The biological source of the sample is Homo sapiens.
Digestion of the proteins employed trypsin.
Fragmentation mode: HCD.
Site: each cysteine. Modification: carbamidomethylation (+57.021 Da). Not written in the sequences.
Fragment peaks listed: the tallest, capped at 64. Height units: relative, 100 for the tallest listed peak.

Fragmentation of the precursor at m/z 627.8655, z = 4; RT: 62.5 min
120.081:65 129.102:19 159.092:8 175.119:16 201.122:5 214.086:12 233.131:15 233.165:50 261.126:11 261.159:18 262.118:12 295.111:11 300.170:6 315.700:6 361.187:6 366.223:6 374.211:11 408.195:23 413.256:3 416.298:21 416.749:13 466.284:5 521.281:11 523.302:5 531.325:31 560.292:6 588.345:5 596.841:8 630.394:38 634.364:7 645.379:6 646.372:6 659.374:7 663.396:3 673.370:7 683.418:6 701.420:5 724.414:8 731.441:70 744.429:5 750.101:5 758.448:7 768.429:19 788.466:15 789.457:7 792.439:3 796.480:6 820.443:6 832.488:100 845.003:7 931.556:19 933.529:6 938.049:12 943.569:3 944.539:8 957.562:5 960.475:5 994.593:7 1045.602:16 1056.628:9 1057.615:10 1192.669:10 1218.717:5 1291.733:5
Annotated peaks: 120.081 = immonium F | 159.092 = immonium W | 175.119 = y1 | 201.122 = internal VT | 233.131 = internal M[Oxidation]I-CO | 233.165 = a2 | 261.126 = internal M[Oxidation]I | 261.159 = b2 | 262.118 = internal FN | 295.111 = internal FM[Oxidation] | 300.170 = internal LW | 315.700 = y5^2 | 361.187 = internal VFN | 366.223 = y6^2 | 374.211 = internal M[Oxidation]IL | 408.195 = b3 | 413.256 = internal ILW | 416.298 = y3 | 416.749 = y7^2 | 466.284 = y8^2 | 521.281 = b4 | 523.302 = y9^2 | 531.325 = y4 | 560.292 = internal M[Oxidation]ILW | 596.841 = y10^2 | 630.394 = y5 | 634.364 = b5 | 646.372 = y11^2 | 663.396 = y17^3 | 724.414 = y13^2 | 731.441 = y6 | 750.101 = y19^3 | 788.466 = y14^2 | 789.457 = b13^2 | 820.443 = b6 | 832.488 = y7 | 845.003 = y15^2 | 931.556 = y8 | 933.529 = b7 | 938.049 = y16^2 | 994.593 = y17^2 | 1045.602 = y9 | 1192.669 = y10 | 1291.733 = y11
Potential peptides:
#1 LFM[Oxidation]ILWLKGVVFNVTTVDLKR | 99%
Chemical formula: C120H194N28O28S
Calculated monoisotopic mass: 2507.4338 Da
Error: -0.4 ppm
Bond coverage: 17 of 20
Species: Homo sapiens
Neutral mass: 2507.433 Da
Order not fixed by the main ion series: L1-F2, G9-V10, L19-K20